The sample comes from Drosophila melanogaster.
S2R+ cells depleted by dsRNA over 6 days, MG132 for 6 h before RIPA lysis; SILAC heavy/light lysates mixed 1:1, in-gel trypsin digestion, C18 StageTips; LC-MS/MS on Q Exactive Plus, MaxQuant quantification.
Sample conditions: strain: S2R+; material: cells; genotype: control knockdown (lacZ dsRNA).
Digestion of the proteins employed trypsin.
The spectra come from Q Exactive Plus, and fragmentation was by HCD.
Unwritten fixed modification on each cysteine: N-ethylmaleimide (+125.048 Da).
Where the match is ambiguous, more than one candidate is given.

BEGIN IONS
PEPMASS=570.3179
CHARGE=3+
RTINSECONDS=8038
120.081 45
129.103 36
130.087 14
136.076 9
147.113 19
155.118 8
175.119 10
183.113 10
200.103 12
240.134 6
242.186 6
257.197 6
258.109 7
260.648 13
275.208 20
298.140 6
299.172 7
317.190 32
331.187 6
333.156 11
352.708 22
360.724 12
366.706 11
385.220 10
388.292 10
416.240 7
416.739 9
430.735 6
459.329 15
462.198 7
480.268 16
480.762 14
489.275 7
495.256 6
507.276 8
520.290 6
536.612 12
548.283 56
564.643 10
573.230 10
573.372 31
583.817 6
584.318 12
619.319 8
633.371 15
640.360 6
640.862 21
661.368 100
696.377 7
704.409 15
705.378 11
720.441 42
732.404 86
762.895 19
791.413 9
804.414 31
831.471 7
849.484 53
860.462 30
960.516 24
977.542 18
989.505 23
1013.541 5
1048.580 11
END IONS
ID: LRDYLAQEFNALKK
ID confidence: 0.99
Mods: none; Elemental formula: C78H125N21O22; Calculated mass: 1707.9308 Da; Error: +0.6 ppm; Intensity explained: 75%; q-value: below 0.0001; Stretches of unproven order: L1-D3
Assigned peaks: {"147.113": "y1", "275.208": "y2", "388.292": "y3", "459.329": "y4", "573.372": "y5", "720.441": "y6", "360.724": "y6²⁺", "849.484": "y7", "977.542": "y8", "489.275": "y8²⁺", "1048.580": "y9", "385.220": "b3", "548.283": "b4", "661.368": "b5", "331.187": "b5²⁺", "732.404": "b6", "366.706": "b6²⁺", "860.462": "b7", "430.735": "b7²⁺", "989.505": "b8", "495.256": "b8²⁺", "129.103": "y1-H2O", "130.087": "y1-NH3", "257.197": "y2-H2O", "831.471": "y7-H2O", "416.240": "y7-H2O²⁺", "960.516": "y8-NH3", "480.268": "y8-H2O²⁺", "480.762": "y8-NH3²⁺", "520.290": "a4", "633.371": "a5", "704.409": "a6", "564.643": "precursor-NH3³⁺", "200.103": "internal AQ", "242.186": "internal LK", "258.109": "internal QE", "299.172": "internal NAL", "333.156": "internal FNA", "462.198": "internal EFNA", "120.081": "F immonium", "136.076": "Y immonium"}